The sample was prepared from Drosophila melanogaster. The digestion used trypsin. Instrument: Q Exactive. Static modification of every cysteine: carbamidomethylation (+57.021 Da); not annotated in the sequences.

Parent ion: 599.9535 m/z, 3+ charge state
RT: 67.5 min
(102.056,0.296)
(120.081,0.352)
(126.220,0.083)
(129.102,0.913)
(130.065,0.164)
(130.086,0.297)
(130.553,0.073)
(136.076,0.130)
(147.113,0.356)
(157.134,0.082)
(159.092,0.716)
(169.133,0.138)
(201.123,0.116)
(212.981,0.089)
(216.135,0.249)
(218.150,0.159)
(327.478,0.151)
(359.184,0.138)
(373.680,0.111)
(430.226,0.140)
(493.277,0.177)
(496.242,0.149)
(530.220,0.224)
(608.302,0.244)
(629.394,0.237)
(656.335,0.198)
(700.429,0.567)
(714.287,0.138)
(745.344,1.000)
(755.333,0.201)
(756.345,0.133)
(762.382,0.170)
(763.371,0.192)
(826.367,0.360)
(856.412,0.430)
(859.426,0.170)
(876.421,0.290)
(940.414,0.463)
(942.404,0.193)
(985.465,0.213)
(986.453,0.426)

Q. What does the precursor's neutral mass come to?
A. The m/z less the proton mass (1.00728), all multiplied by 3, is 1796.839 Da.

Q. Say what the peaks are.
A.
immonium E: 102.056
immonium F: 120.081
y1-H2O: 129.102
y1-NH3: 130.086
y1: 147.113
immonium W: 159.092
y2-NH3: 201.123
b2: 216.135
y2: 218.150
b4: 430.226
y4: 493.277
int VDEW: 530.220
y5: 608.302
b6: 745.344
y6: 755.333
y7: 826.367
y8-CH4SO: 876.421
y8: 940.414

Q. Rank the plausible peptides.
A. SKVDEWINAM[+15.9949]DQFAK
Confidence in the match: secure
Next best: none